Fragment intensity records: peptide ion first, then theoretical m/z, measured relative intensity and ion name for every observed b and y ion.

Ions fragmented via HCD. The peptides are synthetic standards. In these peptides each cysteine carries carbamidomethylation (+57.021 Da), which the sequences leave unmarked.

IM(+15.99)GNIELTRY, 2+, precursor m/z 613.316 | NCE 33
182.081	3	y1
261.127	16	b2
318.148	4	b3
338.182	5	y2
432.191	8	b4
439.230	11	y3
545.275	2	b5
552.314	20	y4
556.774	4	y9²⁺
681.357	41	y5
794.441	20	y6
908.484	12	y7
965.505	100	y8
1112.541	10	y9

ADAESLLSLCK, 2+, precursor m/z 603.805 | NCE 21
147.113	17	y1
187.071	27	b2
258.108	28	b3
307.143	24	y2
387.151	34	b4
420.228	17	y3
474.183	12	b5
475.255	2	y8²⁺
507.260	100	y4
510.773	33	y9²⁺
568.287	5	y10²⁺
587.267	28	b6
620.344	75	y5
700.351	34	b7
733.428	33	y6
787.383	6	b8
820.460	90	y7
900.467	3	b9
949.502	30	y8
1020.539	28	y9
1060.498	6	b10
1135.566	4	y10

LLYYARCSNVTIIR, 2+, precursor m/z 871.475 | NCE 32
175.119	100	y1
227.175	49	b2
288.203	9	y2
390.239	24	b3
502.335	7	y4
595.327	8	y10²⁺
620.811	6	b10²⁺
671.335	18	b11²⁺
676.859	7	y11²⁺
715.446	7	y6
758.390	10	y12²⁺
780.440	5	b6
802.478	20	y7
962.509	43	y8
1141.546	8	b9
1240.614	15	b10
1341.662	21	b11
1454.746	19	b12
1567.830	25	b13